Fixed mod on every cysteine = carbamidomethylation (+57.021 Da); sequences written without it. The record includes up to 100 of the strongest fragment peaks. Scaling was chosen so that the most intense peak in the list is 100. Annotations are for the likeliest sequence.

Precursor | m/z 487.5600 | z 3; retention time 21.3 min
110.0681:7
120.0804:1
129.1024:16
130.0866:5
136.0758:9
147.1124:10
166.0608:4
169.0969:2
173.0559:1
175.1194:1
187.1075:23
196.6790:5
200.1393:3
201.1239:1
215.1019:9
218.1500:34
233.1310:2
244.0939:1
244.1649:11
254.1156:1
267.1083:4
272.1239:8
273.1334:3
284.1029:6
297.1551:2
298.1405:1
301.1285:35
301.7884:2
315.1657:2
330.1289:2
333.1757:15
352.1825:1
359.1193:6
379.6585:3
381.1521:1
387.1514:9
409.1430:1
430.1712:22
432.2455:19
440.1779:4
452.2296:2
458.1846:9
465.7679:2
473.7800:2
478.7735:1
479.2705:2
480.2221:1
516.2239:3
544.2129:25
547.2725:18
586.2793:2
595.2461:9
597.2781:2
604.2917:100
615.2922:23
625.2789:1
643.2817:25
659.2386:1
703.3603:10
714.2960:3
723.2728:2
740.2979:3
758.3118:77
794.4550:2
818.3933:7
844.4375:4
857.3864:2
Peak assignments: 147.1124 -> y1 | 218.1500 -> y2 | 333.1757 -> y3 | 432.2455 -> y4 | 547.2725 -> y5 | 604.2917 -> y6 | 703.3603 -> y7 | 352.1825 -> y7²⁺ | 818.3933 -> y8 | 301.1285 -> b2 | 430.1712 -> b3 | 544.2129 -> b5 | 643.2817 -> b6 | 758.3118 -> b7 | 379.6585 -> b7²⁺ | 129.1024 -> y1-H2O | 130.0866 -> y1-NH3 | 200.1393 -> y2-H2O | 201.1239 -> y2-NH3 | 315.1657 -> y3-H2O | 586.2793 -> y6-H2O | 740.2979 -> b7-H2O | 273.1334 -> a2 | 173.0559 -> internal GD | 187.1075 -> internal VD-CO | 215.1019 -> internal VD | 244.0939 -> internal EGG | 267.1083 -> internal HE | 272.1239 -> internal GVD | 330.1289 -> internal DVD | 381.1521 -> internal HEGG | 387.1514 -> internal DVGD | 136.0758 -> Imm-Y
Matches:
1) YHEGGVDVGDVDAK | 99%
Elemental formula: C62H93N17O24
Precursor mass error: +0.2 ppm
Matched intensity: 80%
Bond coverage: 11 of 13
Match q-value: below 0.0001
Protein: ATP citrate synthase (acl2, A0A8S8ZNP2)
Protein positions: 154-167
Neutral mass: 1459.658 Da
Termini: one end was not made by the enzyme
Order not shown by the fragments: Y1-H2

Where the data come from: Species sampled: Sordaria macrospora. Sample details: strain: R19027 (wild type); genotype: wild type; genome: PRJNA391581; material: mycelium; time: 7 days; medium: BMM liquid medium; method: trypsin digestion, pH 8. Proteolysis was carried out with trypsin.